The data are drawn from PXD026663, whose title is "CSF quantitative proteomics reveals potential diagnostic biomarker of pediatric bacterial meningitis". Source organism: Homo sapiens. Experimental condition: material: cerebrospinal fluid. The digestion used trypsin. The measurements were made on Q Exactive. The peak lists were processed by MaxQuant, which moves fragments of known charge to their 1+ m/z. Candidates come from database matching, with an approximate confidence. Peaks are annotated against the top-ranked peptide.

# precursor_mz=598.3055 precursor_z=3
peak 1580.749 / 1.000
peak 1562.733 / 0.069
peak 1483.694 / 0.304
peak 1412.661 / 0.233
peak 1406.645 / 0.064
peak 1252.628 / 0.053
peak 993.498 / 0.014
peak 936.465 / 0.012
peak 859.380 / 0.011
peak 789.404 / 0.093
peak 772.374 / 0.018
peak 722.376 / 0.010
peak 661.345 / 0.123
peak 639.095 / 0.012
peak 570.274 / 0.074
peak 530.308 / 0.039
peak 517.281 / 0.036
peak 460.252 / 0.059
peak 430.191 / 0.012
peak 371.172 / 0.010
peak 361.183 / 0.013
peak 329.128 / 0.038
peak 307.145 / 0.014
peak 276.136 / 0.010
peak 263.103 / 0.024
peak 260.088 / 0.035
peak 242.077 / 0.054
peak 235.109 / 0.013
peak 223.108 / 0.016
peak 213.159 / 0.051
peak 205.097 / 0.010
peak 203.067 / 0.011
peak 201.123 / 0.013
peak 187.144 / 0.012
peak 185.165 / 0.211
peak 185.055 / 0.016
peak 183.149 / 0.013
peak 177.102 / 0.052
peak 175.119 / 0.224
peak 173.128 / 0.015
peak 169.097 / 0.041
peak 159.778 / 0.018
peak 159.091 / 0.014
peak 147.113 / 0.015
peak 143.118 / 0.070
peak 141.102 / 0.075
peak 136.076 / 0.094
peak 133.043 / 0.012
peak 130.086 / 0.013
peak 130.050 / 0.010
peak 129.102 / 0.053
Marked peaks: no ion series assigned
Rank 1: no peptide assigned